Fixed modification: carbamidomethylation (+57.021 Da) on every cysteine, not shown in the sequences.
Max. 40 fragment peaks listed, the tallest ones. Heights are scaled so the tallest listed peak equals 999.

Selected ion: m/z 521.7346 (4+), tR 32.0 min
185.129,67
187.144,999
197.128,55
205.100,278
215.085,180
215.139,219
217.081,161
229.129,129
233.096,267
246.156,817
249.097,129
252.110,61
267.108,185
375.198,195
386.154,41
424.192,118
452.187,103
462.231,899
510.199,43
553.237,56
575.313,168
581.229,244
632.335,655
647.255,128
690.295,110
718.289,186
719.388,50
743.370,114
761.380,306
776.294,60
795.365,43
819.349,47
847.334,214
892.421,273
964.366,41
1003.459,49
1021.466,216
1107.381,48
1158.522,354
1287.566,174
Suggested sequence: MTIAENHEHEMEGLSEAR [0.99]
Mods: none; Elemental formula: C84H134N26O32S2; Precursor error: -0.3 ppm; Bond coverage: 11 of 17; Protein: Uncharacterized protein (LMXM_22_0730, E9AVQ7); Position in protein: 263-280; Taxon: Leishmania mexicana
Annotation:
185.129,67 [int(IA)]
187.144,999 [int(TI-28)]
197.128,55 [int(TI-18)]
205.100,278 [a2]
215.085,180 [b2-18]
215.139,219 [int(TI)]
217.081,161 [int(SE)]
229.129,129 [y2-17]
233.096,267 [b2]
246.156,817 [y2]
249.097,129 [int(HE-18)]
252.110,61 [int(NH)]
267.108,185 [int(HE)]
375.198,195 [y3]
386.154,41 [none]
424.192,118 [none]
452.187,103 [int(AENH)]
462.231,899 [y4]
510.199,43 [none]
553.237,56 [none]
575.313,168 [y5]
581.229,244 [none]
632.335,655 [y6]
647.255,128 [none]
690.295,110 [none]
718.289,186 [b12-17(2+)]
719.388,50 [none]
743.370,114 [y7-18]
761.380,306 [y7]
776.294,60 [none]
795.365,43 [none]
819.349,47 [none]
847.334,214 [none]
892.421,273 [y8]
964.366,41 [none]
1003.459,49 [y9-18]
1021.466,216 [y9]
1107.381,48 [none]
1158.522,354 [y10]
1287.566,174 [y11]

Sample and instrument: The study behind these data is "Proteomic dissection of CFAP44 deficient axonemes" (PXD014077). Material from Leishmania mexicana MHOM/GT/2001/U1103 was analysed. Sample details: strain: MHOM/GT/2001/U1103 Cas9 T7; material: flagellar skeletons (axonemes) of promastigotes; genotype: parental (Cas9 T7); extract: detergent- and salt-insoluble flagellar skeleton fraction. The peptides come from proteins digested with trypsin. How were the spectra acquired? On Q Exactive, using HCD.